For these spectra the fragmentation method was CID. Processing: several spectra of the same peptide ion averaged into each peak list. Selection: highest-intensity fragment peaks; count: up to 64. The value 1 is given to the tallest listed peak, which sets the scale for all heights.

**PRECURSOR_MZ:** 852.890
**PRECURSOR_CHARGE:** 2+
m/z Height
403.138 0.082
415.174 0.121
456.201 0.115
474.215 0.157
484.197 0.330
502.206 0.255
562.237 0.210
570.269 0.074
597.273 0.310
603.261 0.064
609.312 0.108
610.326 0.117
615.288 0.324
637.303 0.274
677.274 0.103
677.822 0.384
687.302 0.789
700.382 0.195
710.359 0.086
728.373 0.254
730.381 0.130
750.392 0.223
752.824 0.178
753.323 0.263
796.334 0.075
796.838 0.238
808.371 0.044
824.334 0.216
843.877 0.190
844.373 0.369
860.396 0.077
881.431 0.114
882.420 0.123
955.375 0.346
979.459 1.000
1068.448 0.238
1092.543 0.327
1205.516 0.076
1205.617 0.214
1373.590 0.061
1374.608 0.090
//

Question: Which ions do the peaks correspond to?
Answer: y5 (562.237), y10²⁺ (603.261), a6 (609.312), b6 (637.303), y6 (677.274), y12²⁺ (687.302), b7 (750.392), y13²⁺ (752.824), y13²⁺ 13C (753.323), y14²⁺ (796.334), y7 (824.334), precursor-H2O²⁺ (843.877), precursor-NH3²⁺ (844.373), b8 (881.431), b8 13C (882.420), y8 (955.375), y9 (1068.448), y10 (1205.516), y12 (1373.590), y12 13C (1374.608)

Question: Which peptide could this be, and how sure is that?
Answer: ISMPAHLMFDGQDDK [high, 99%]

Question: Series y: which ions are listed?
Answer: y5, y6, y7, y8, y9, y10, y12, y13 and y14.